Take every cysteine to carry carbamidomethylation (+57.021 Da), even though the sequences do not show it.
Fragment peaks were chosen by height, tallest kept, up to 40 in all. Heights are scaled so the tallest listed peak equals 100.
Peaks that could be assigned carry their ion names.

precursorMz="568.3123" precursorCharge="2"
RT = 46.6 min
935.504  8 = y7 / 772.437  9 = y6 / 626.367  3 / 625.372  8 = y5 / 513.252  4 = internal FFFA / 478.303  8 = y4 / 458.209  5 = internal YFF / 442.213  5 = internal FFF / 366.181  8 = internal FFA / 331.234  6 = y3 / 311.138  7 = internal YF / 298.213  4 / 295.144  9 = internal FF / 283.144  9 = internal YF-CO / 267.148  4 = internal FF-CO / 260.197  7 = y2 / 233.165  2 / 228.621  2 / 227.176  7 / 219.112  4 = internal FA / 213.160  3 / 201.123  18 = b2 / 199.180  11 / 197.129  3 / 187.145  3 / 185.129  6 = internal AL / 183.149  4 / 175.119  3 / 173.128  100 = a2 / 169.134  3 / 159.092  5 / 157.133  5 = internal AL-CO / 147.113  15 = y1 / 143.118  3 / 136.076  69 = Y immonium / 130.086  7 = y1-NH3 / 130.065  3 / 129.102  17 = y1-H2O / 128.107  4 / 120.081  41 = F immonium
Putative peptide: SLYFFFALK - 0.99
Modified residues: none
Chemical formula: C60H82N10O12
Calculated mass: 1134.6114 Da
Error: -1.2 ppm
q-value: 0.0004
Protein match: Short chain dehydrogenase/reductase family 16C, member 5 (SDR16C5, A0A8V0XIB1)
Precursor neutral mass: 1134.610 Da
Order taken from the database: S1-L2

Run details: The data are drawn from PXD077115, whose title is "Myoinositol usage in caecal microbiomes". Sample species: Gallus gallus. The enzyme used for digestion was trypsin. Setup: Q Exactive HF, HCD.